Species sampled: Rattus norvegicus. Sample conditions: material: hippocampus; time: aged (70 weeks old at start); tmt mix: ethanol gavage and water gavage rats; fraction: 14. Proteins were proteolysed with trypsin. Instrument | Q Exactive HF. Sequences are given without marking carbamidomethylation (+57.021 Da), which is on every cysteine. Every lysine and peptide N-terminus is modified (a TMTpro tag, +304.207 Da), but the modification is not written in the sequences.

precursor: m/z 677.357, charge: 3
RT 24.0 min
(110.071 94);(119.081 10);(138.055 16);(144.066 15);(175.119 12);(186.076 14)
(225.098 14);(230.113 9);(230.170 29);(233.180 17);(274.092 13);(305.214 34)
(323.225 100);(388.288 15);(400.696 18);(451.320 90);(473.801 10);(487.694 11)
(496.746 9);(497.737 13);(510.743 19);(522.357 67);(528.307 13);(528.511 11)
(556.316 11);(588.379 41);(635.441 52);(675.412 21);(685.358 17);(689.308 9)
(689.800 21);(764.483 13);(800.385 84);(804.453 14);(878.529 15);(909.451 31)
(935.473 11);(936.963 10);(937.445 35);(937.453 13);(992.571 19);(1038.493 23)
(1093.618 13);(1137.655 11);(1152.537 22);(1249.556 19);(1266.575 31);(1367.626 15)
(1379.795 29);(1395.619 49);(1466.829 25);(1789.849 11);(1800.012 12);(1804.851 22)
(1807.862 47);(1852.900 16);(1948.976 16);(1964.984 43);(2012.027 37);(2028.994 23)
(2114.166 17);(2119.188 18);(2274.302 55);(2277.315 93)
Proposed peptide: HNEDHTNNELAK
Conf.: 99%
Close rivals: none
Modifications: only the fixed ones
Matched intensity: 47%
Cleavages seen: 10 of 11
Protein's organism: Rattus norvegicus
Stretches of unproven order: H1-N2
Peak annotations:
110.071 → imm H
305.214 → cleaved tag
400.696 → b4^2
451.320 → y1
510.743 → b6-H2O^2
522.357 → y2
556.316 → b2
635.441 → y3
685.358 → b3
689.308 → b9-H2O^2
689.800 → b9-NH3^2
764.483 → y4
800.385 → b4
878.529 → y5
909.451 → a5
937.445 → b5
992.571 → y6
1038.493 → b6
1093.618 → y7
1152.537 → b7
1249.556 → b8-NH3
1266.575 → b8
1367.626 → a9
1395.619 → b9